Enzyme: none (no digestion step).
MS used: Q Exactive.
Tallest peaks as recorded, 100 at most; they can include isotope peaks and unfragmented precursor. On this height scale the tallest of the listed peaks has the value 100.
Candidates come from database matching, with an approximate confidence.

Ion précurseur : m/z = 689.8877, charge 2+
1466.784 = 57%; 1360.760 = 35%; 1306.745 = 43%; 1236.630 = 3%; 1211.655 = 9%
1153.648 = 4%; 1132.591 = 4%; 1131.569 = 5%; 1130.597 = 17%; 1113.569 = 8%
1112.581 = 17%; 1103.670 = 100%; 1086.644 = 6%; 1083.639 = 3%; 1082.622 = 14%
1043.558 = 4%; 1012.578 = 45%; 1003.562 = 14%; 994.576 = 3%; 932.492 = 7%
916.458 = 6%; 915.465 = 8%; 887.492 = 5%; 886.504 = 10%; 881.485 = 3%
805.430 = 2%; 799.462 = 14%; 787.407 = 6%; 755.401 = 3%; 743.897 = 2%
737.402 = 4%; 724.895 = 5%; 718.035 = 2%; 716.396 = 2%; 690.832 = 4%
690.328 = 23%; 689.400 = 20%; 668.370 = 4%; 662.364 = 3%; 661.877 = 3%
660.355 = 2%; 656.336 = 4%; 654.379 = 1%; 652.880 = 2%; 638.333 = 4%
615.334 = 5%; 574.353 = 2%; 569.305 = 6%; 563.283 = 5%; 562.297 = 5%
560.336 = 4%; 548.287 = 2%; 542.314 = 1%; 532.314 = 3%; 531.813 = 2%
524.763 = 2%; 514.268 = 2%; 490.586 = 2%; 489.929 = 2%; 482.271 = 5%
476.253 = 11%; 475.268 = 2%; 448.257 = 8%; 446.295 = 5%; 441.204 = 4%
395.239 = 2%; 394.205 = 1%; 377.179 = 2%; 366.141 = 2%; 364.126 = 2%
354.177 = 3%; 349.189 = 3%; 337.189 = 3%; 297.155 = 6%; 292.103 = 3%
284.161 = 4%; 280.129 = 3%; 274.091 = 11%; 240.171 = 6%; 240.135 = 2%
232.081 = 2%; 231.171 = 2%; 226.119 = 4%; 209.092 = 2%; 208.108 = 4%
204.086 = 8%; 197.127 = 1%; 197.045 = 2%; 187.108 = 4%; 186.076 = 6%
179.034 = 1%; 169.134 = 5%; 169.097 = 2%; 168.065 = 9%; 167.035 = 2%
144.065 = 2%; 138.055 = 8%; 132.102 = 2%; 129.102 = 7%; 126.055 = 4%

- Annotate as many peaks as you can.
  1130.60 [b11-H2O], 1082.62 [y10], 799.46 [y7], 476.25 [b5-NH3], 886.50 [y8], 915.47 [b9-H2O], 297.16 [b3], 787.41 [b8-H2O], 569.31 [PQQKS internal], 482.27 [PQQK internal], 562.30 [b6-H2O], 563.28 [b6-NH3], 615.33 [b12-H2O²⁺], 446.30 [y4], 1131.57 [b11-NH3], 1043.56 [b10-H2O], 668.37 [PQQKSV internal], 1153.65 [y11], 226.12 [b2], 284.16 [PVS internal], 208.11 [b2-H2O], 354.18 [PQQ internal], 280.13 [b3-NH3], 805.43 [b8], 132.10 [y1], 574.35 [y5], 377.18 [b4-NH3], 475.27 [b5-H2O], 231.17 [y2], 209.09 [b2-NH3], 394.21 [b4]

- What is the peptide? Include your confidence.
  QPAPVSPQQKSVL [99%]

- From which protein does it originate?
  Krueppel-like factor 10 (KLF10, Q13118), residues 244 to 256.

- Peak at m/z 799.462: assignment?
  m/z 799.462 = y7; the last 7 residues (PQQKSVL), charge 1+.

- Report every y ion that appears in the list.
  y1, y2, y4, y5, y7, y8, y10 and y11.